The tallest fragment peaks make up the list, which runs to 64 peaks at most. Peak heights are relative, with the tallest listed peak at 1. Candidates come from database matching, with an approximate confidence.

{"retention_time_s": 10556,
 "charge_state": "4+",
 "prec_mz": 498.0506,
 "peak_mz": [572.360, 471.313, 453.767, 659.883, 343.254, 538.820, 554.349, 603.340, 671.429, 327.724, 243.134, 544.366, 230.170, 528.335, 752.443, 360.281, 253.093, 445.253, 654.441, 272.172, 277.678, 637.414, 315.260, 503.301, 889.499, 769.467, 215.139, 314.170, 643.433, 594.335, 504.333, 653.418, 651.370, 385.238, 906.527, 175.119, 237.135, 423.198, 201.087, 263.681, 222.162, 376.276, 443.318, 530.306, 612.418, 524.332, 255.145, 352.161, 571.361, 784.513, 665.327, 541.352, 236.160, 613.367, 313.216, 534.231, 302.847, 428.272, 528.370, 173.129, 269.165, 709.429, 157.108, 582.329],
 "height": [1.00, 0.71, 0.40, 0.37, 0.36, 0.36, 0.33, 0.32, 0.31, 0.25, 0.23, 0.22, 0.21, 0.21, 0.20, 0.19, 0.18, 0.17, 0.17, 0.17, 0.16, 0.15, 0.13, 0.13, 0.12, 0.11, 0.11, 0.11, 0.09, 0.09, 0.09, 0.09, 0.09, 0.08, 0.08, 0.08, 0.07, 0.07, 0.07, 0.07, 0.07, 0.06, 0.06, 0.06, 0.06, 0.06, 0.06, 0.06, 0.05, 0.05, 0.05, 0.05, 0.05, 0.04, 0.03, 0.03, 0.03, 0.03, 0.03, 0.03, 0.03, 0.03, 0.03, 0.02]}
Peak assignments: 175.12 is y1 +R | 272.17 is y2 +P | 428.27 is y3 +R | 541.35 is y4 +L | 654.44 is y5 +L | 327.72 is y5++ | 769.47 is y6 +D | 385.24 is y6++ | 906.53 is y7 +H | 453.77 is y7++ | 302.85 is y7+++ | 503.30 is y8++ +V | 538.82 is y9++ +A | 603.34 is y10++ +E | 659.88 is y11++ +L | 343.25 is b1 +[TMT6plex]-L | 471.31 is b2 +Q | 572.36 is b3 +T | 671.43 is b4 +V | 784.51 is b5 +L | 157.11 is y1-H2O | 255.15 is y2-NH3 | 524.33 is y4-NH3 | 637.41 is y5-NH3 | 752.44 is y6-NH3 | 889.50 is y7-NH3 | 445.25 is y7-NH3++ | 530.31 is y9-NH3++ | 594.34 is y10-H2O++ | 651.37 is y11-NH3++ | 554.35 is b3-H2O | 653.42 is b4-H2O | 315.26 is a1 | 443.32 is a2 | 544.37 is a3 | 643.43 is a4 | 201.09 is internal-EA | 215.14 is internal-LE-CO | 237.14 is internal-VH | 243.13 is internal-LE | 253.09 is internal-HD | 314.17 is internal-LEA | 352.16 is internal-VHD | 423.20 is internal-AVHD | 230.17 is cleaved tag
Call: [TMT6plex]-LQTVLEAVHDLLRPR 0.99
Mods: a TMT 6/10/11-plex tag on the N-terminus
Elemental formula: C86[13C]4H154N25[15N]O24
Monoisotopic mass: 1988.1734 Da
Error: -0.0 ppm
Matched intensity: 86%
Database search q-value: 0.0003
Protein: Beta-parvin (PARVB, Q9HBI1)
Location: 149-163
Order not shown by the fragments: none

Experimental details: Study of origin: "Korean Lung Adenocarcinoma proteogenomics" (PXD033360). The sample originates from Homo sapiens. Experimental condition: material: lung tissue; clinical group: never-smoker lung adenocarcinoma without EGFR or ALK alteration; extract: tryptic peptides, high-pH reversed-phase fraction, global proteome; fraction: 23. Proteins were proteolysed with trypsin. Data were collected with HCD fragmentation on Q Exactive.